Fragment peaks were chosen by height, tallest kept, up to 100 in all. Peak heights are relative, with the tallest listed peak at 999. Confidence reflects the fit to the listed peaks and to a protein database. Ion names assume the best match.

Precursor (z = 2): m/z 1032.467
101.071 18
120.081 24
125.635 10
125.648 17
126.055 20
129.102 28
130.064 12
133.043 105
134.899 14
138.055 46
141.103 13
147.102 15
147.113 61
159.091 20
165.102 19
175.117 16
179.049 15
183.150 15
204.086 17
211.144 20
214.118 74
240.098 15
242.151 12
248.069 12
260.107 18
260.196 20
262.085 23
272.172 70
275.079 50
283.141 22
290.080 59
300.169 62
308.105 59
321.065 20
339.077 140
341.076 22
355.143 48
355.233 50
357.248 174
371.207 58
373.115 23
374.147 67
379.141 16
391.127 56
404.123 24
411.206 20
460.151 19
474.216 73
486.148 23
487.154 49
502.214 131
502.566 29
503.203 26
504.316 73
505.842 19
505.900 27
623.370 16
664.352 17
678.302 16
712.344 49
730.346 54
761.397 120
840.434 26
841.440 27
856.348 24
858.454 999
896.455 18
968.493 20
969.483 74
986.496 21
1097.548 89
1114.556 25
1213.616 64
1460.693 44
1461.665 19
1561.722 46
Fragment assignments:
Q immonium	101.071
F immonium	120.081
y1-H2O	129.102
C(cam) immonium	133.043
y1	147.113
internal-PL-CO	183.150
internal-PL	211.144
b2	214.118
internal-SC[+57.0215]	248.069
internal-C[+57.0215]V	260.107
y2	260.196
internal-C[+57.0215]E-CO	262.085
internal-NC[+57.0215]	275.079
internal-C[+57.0215]E	290.080
internal-C[+57.0215]F	308.105
internal-PPC[+57.0215]	355.143
y3	357.248
internal-C[+57.0215]ET-H2O	373.115
b3	374.147
internal-C[+57.0215]ET	391.127
internal-NC[+57.0215]E	404.123
y4	504.316
y5	664.352
internal-PPC[+57.0215]FPL	712.344
y6	761.397
y7-NH3	841.440
y7	858.454
y8-NH3	969.483
y8	986.496
y9-NH3	1097.548
y9	1114.556
y10	1213.616
y12	1460.693
y13	1561.722
Rank 1: VNC[+57.0215]ETSC[+57.0215]VQQPPC[+57.0215]FPLK (99%)
PTMs: carbamidomethylation on C3, carbamidomethylation on C7 and carbamidomethylation on C13
Molecular formula: C87H138N24O28S3
Bonds covered: 14 of 16
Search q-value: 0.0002
Protein match: Myeloperoxidase (MPO, P05164)
Taxon: Homo sapiens
Order taken from the database: V1-N2, S6-C7

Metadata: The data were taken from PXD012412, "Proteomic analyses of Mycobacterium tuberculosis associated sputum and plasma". Species in the dataset: Mycobacterium tuberculosis and Homo sapiens. The sample: extract: FASP tryptic digest. The protein sample was treated with trypsin for digestion. Recorded with HCD fragmentation (instrument: Q Exactive).